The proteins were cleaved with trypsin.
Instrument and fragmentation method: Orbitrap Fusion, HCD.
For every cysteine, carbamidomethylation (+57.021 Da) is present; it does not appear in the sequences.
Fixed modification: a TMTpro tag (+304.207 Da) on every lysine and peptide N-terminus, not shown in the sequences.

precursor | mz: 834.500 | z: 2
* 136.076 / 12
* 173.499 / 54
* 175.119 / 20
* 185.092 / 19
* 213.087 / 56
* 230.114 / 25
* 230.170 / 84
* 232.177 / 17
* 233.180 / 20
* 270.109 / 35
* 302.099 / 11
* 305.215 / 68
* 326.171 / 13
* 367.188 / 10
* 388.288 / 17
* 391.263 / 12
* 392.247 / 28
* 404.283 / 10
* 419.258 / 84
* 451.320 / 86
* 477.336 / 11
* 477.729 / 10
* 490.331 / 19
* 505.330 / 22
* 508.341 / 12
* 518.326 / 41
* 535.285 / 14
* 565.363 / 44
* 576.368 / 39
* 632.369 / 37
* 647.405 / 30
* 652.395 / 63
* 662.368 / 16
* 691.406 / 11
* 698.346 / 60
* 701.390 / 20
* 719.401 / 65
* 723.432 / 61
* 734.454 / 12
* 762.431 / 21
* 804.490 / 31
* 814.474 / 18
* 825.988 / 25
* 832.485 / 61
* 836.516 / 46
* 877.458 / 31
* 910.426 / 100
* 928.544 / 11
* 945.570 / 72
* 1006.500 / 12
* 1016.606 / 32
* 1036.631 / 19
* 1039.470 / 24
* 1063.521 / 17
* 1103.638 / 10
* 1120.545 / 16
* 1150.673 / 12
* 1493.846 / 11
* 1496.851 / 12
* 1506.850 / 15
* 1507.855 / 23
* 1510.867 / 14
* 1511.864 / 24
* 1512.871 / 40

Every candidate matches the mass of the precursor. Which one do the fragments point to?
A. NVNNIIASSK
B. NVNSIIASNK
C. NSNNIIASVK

Best fit: B
Matched fragment ions of the b and y series: 6 for A, 15 for B and 2 for C.

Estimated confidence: 99%
Fragment ions:
  305.215 tag ion
  391.263 a1
  419.258 b1
  451.320 y1
  490.331 a2
  518.326 b2
  565.363 y2
  632.369 b3
  652.395 y3
  691.406 a4
  701.390 b4-H2O
  719.401 b4
  723.432 y4
  804.490 a5
  814.474 b5-H2O
  825.988 p-NH3++
  832.485 b5
  836.516 y5
  928.544 b6-NH3
  945.570 b6
  1016.606 b7
  1036.631 y7
  1103.638 b8
  1150.673 y8